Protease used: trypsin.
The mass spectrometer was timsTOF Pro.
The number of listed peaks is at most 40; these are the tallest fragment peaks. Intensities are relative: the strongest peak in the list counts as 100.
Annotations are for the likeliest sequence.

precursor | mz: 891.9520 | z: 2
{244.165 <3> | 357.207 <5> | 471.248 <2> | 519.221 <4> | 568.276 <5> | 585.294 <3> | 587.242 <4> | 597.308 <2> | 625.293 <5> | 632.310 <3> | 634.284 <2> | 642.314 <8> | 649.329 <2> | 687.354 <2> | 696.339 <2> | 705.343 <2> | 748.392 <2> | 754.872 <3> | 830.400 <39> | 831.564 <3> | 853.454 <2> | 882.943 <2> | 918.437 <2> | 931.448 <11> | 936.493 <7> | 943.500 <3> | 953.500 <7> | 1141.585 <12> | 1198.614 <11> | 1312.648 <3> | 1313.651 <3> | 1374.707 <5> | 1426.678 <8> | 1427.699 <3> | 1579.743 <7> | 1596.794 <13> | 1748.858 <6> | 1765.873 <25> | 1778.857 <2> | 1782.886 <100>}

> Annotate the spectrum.
ion	m/z
y_2	244.17
y_4	519.22
y_5	632.31
y_7	830.40
y_8	931.45
y_10	1141.59
y_11	1198.61
y_12	1312.65
y_13	1426.68
y_15	1596.79
b_4	357.21
b_5	471.25
b_6	585.29
b_7	642.31
b_10	953.50
y_13-17^2	705.34
y_14-17^2	754.87
y_15-17	1579.74
b_6-17	568.28
b_7-17	625.29
precursor-18^2	882.94
precursor	1782.89
int(PTLC(+57.02)D)	587.24
y_12 13C	1313.65

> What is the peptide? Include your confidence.
SVAVNNGPLTPTLC(+57.02)DPK, probability 0.99

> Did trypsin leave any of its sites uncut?
No, none.

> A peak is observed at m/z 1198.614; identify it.
The peak at m/z 1198.614 is assigned to y_11, which represents the last 11 residues (GPLTPTLCDPK), charge 1+.

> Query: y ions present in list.
y2, y4, y5, y7, y8, y10, y11, y12, y13 and y15.

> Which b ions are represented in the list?
b4, b5, b6, b7 and b10.